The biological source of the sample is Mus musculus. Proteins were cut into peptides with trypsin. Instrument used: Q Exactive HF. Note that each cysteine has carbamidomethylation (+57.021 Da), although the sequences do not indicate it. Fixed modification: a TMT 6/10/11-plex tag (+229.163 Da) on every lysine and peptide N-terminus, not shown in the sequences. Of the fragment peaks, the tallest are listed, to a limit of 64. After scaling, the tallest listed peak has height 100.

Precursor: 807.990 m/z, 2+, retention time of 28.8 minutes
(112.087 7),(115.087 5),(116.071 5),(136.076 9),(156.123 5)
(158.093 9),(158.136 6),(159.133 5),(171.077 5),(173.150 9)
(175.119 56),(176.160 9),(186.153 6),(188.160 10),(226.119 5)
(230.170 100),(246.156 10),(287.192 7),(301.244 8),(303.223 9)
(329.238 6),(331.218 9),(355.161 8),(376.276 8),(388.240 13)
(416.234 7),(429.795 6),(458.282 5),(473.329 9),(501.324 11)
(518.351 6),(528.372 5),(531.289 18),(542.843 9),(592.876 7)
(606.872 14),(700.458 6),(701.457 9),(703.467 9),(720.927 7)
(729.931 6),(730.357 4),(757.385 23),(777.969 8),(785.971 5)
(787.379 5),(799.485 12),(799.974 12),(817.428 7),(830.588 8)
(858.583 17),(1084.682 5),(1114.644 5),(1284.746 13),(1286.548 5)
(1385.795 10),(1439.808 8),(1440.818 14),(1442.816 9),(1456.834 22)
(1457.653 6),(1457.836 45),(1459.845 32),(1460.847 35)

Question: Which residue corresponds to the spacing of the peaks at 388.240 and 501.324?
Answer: The peaks are 113.084 apart, matching leucine or isoleucine (L/I) with residue mass 113.084.

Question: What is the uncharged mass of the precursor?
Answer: 1613.965 Da, calculated as (m/z − 1.00728) × 2.

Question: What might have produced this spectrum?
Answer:
- TGLKPEQVER	99%

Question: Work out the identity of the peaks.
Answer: 112.087 = imm(R-NH3) | 158.093 = y1-NH3+ | 175.119 = y1+ | 230.170 = cleaved tag | 303.223 = a1+ | 331.218 = b1+ | 355.161 = int. PEQ | 388.240 = b2+ | 473.329 = a3+ | 501.324 = b3+ | 528.372 = int. GLK | 531.289 = y4+ | 542.843 = b6++ | 606.872 = b7++ | 720.927 = b9++ | 757.385 = y6+ | 830.588 = a4+ | 858.583 = b4+ | 1084.682 = b6+ | 1114.644 = y7+ | 1284.746 = y9+

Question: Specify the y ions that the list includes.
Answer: y1, y4, y6, y7 and y9.

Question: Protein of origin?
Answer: Aspartate aminotransferase, mitochondrial (Got2, P05202), residues 384 to 393.

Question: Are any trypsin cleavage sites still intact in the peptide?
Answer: No.

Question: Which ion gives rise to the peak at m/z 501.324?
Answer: That's b3+ at m/z 501.324, in other words the first 3 residues (TGL), charge 1+.